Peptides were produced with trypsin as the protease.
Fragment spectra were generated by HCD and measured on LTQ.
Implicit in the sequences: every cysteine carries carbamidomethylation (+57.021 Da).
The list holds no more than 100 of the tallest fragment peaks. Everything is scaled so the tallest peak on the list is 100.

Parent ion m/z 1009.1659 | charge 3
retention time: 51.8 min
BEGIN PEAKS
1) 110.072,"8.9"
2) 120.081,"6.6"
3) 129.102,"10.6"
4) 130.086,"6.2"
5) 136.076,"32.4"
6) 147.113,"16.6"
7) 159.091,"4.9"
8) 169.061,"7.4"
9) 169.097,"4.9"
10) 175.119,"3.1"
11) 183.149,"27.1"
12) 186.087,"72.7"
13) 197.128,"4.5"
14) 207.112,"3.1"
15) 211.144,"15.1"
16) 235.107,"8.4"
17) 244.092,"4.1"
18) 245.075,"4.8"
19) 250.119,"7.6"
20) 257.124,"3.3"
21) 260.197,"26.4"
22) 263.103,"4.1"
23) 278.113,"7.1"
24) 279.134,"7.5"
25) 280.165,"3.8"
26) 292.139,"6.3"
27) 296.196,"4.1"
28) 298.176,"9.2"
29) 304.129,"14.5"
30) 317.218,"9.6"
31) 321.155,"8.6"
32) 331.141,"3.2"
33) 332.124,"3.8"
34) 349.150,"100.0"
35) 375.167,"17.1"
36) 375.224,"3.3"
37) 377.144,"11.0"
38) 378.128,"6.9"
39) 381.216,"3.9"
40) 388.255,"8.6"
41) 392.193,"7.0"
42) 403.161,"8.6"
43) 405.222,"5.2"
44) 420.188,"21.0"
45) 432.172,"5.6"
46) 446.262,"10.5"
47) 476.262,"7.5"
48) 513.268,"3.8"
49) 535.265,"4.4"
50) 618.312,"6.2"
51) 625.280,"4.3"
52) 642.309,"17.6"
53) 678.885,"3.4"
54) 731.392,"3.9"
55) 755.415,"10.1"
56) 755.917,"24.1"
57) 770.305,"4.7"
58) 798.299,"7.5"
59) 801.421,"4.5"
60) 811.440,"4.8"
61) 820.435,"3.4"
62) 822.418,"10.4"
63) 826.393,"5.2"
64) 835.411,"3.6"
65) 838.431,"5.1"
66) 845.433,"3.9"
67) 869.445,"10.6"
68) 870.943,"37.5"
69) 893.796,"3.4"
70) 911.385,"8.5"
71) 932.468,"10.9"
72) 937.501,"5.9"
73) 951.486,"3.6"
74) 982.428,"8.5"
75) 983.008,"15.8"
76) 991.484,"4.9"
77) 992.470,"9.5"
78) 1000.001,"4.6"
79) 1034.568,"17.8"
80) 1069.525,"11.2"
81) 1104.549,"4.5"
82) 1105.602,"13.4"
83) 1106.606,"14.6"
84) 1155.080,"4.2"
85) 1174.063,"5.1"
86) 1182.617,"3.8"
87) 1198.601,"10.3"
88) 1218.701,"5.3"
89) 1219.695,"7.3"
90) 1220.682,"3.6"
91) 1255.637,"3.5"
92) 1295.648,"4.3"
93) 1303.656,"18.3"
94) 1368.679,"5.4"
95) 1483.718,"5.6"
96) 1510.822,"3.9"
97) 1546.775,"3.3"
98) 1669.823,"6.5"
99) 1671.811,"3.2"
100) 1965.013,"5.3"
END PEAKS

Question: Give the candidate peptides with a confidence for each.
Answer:
1) ANYAPISTNEPVVSVDWLHSNLGDADIK: 0.99

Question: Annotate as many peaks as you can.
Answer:
ion	m/z
immonium H	110.07
y1-H2O+	129.10
y1-NH3+	130.09
immonium Y	136.08
y1+	147.11
immonium W	159.09
b2-NH3+	169.06
internal-AP	169.10
internal-PI-CO	183.15
b2+	186.09
internal-PV	197.13
internal-YA-CO	207.11
internal-PI	211.14
internal-YA	235.11
internal-NE	244.09
internal-NY-CO	250.12
y2+	260.20
internal-NY	278.11
internal-PIS-H2O	280.17
internal-PVV	296.20
internal-PIS	298.18
a3+	321.16
b3-H2O+	331.14
b3-NH3+	332.12
b3+	349.15
y3+	375.22
a4+	392.19
b4-NH3+	403.16
b4+	420.19
internal-STNE	432.17
y4+	446.26
internal-PISTN	513.27
y10++	535.27
y6+	618.31
internal-PISTNE	642.31
y7+	731.39
y15++	835.41
y8+	845.43
y9+	932.47
y18++	983.01
y10+	1069.53
y20++	1104.55
y21++	1155.08
y11+	1182.62
y24++	1303.66
y12+	1368.68
y13+	1483.72
y15+	1669.82
y18+	1965.01

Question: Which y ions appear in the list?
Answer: y1, y2, y3, y4, y6, y7, y8, y9, y10, y11, y12, y13, y15, y18, y20, y21 and y24.

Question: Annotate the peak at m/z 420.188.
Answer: At m/z 420.188: b4+, corresponding to the first 4 residues (ANYA), charge 1+.

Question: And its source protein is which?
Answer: Thiosulfate/3-mercaptopyruvate sulfurtransferase 2 (STR2, Q24JL3), residues 34 to 61 (other genes whose proteins hold it: 3).

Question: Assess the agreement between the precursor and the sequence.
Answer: Calc. m/z 1009.1682, error -2.3 ppm.